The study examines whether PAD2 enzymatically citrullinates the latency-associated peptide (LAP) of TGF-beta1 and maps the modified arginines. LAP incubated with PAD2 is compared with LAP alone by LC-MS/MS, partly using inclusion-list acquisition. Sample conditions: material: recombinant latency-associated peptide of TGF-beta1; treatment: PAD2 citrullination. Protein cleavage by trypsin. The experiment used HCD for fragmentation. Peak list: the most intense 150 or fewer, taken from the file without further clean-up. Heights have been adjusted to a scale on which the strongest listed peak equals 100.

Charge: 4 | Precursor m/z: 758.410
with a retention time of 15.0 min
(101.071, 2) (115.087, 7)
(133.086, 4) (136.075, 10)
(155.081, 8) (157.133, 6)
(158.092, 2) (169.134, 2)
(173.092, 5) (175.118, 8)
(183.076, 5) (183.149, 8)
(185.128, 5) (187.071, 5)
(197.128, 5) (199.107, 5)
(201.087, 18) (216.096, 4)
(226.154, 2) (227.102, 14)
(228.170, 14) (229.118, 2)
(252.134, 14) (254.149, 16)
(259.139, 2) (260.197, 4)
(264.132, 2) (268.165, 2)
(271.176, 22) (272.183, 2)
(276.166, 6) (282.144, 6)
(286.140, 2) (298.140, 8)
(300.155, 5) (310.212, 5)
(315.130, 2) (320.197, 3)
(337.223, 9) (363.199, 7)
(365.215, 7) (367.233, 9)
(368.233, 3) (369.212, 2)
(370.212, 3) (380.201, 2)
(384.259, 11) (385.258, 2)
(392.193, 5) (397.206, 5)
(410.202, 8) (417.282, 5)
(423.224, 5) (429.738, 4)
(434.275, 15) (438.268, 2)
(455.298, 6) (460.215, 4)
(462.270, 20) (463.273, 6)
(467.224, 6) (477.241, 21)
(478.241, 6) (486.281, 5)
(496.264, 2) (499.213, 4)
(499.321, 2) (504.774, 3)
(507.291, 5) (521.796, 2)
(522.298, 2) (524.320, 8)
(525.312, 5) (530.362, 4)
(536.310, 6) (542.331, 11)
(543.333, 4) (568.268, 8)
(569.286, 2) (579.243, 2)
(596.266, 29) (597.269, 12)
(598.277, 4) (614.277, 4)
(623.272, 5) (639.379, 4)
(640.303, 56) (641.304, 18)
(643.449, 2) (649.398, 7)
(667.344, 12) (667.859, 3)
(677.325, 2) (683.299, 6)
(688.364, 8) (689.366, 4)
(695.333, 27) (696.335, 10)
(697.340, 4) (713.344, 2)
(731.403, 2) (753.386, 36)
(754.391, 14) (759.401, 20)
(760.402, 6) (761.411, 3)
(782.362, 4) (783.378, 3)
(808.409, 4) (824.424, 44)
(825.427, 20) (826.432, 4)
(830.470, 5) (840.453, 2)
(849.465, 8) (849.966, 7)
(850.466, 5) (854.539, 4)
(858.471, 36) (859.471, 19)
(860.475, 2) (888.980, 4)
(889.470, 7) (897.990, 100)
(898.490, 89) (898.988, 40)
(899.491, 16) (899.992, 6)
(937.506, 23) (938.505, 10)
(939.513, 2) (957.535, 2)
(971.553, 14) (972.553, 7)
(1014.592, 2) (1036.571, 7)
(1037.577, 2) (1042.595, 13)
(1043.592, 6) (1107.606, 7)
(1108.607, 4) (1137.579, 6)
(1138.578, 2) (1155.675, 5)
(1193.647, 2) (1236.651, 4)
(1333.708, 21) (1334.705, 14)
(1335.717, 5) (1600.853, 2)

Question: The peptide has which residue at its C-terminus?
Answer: Arginine, R.

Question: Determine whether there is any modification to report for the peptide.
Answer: Yes. The peptide carries the following: citrullination on R2.

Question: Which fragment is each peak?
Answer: 101.071 Q immonium, 136.075 Y immonium, 155.081 PG internal, 157.133 LA-CO internal, 158.092 y1-NH3, 169.134 VP-CO internal, 173.092 EA-CO internal, 175.118 y1, 183.076 EA-H2O internal, 185.128 LA internal, 187.071 GE internal, 197.128 VP internal, 199.107 PE-CO internal, 201.087 EA internal, 216.096 SQ internal, 227.102 PE internal, 229.118 EV internal, 252.134 PPG internal, 254.149 b2-NH3, 259.139 y2-NH3, 264.132 SPP-H2O internal, 268.165 GPL internal, 271.176 b2, 276.166 y2, 282.144 SPP internal, 286.140 GEV internal, 298.140 PEA internal, 300.155 EAV internal, 315.130 QGE internal, 320.197 b6^2+, 363.199 y3, 365.215 PGPL internal, 367.233 b3-NH3, 368.233 b3-NH3 iso1, 369.212 LASP internal, 384.259 b3, 397.206 PEAV internal, 410.202 PPSQ internal, 423.224 EVPP internal, 438.268 b4-NH3, 455.298 b4, 460.215 y4-NH3, 462.270 PPGPL internal, 463.273 PPGPL internal iso1, 467.224 PPSQG internal, 477.241 y4, 478.241 y4 iso1, 496.264 b10-NH3^2+, 499.213 PSQGE internal, 504.774 b10^2+, 524.320 b5-H2O, 542.331 b5, 543.333 b5 iso1, 596.266 PPSQGE internal, 597.269 PPSQGE internal iso1, 598.277 PPSQGE internal iso2, 623.272 y5-NH3, 639.379 b6, 640.303 y5, 641.304 y5 iso1, 753.386 y6, 754.391 y6 iso1, 824.424 y7, 825.427 y7 iso1, 826.432 y7 iso2, 840.453 b17-H2O^2+, 849.465 b17^2+, 849.966 b17^2+ iso1, 850.466 b17^2+ iso2, 888.980 b18-H2O^2+, 889.470 b18-NH3^2+, 897.990 b18^2+, 898.490 b18^2+ iso1, 898.988 b18^2+ iso2, 899.491 b18^2+ iso3, 937.506 y8, 938.505 y8 iso1, 939.513 y8 iso2, 1036.571 y9, 1037.577 y9 iso1, 1107.606 y10, 1108.607 y10 iso1, 1137.579 b11, 1138.578 b11 iso1, 1236.651 b12, 1333.708 b13, 1334.705 b13 iso1, 1335.717 b13 iso2, 1600.853 y15

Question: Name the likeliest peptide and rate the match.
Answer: LR[Deamidated]LASPPSQGEVPPGPLPEAVLALYNSTR
Assignment confidence: very strong, 99%

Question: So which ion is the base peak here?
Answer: The peak at m/z 897.990 is assigned to b18^2+, which represents the first 18 residues (LRLASPPSQGEVPPGPLP), charge 2+.

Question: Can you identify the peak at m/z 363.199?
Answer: What appears at m/z 363.199 is y3, namely the last 3 residues (STR), charge 1+.

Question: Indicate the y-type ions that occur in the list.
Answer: y1, y2, y3, y4, y5, y6, y7, y8, y9, y10 and y15.

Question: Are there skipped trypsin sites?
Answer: None present.